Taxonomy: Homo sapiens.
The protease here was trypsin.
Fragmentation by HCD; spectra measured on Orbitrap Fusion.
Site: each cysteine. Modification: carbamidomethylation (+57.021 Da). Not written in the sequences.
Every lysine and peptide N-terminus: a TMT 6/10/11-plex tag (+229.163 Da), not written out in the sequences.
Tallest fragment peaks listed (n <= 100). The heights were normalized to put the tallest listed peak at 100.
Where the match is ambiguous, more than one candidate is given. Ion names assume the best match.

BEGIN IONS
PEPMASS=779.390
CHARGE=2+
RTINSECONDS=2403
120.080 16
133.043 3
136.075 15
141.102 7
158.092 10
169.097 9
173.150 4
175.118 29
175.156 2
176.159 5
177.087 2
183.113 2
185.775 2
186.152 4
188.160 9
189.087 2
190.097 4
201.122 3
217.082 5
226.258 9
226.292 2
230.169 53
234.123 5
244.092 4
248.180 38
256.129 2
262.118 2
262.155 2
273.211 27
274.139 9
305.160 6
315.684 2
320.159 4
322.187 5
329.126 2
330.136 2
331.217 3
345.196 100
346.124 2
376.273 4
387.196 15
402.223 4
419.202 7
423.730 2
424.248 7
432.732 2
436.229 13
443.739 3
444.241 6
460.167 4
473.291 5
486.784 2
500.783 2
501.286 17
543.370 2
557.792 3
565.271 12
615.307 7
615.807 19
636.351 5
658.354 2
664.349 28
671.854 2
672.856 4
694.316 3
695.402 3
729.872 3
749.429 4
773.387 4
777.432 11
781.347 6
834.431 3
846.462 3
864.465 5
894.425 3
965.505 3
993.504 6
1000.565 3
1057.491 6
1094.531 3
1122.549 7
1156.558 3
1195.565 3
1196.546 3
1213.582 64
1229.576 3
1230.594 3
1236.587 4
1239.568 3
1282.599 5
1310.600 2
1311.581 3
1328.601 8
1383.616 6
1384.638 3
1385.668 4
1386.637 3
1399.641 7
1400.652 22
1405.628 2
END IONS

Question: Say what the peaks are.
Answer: 175.118 y1 +R, 322.187 y2 +F, 436.229 y3 +N, 565.271 y4 +E, 694.316 y5 +E, 781.347 y6 +S, 894.425 y7 +I, 1057.491 y8 +Y, 1156.558 y9 +V, 1213.582 y10 +G, 345.196 b1 +N[+0.9840], 501.286 b3 +GV, 664.349 b4 +Y, 777.432 b5 +I, 864.465 b6 +S, 993.504 b7 +E, 1122.549 b8 +E, 1236.587 b9 +N, 158.092 y1-NH3, 305.160 y2-NH3, 419.202 y3-NH3, 1195.565 y10-H2O, 1196.546 y10-NH3, 473.291 a3, 636.351 a4, 965.505 a7, 183.113 internal-IS-H2O, 189.087 internal-SE-CO, 201.122 internal-IS, 217.082 internal-SE, 234.123 internal-NF-CO, 244.092 internal-EN, 262.118 internal-NF, 320.159 internal-GVY, 346.124 internal-SEE, 460.167 internal-SEEN, 120.080 imm. F, 136.075 imm. Y, 230.169 cleaved tag

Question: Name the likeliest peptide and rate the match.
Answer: N[+0.9840]GVYISEENFR 99%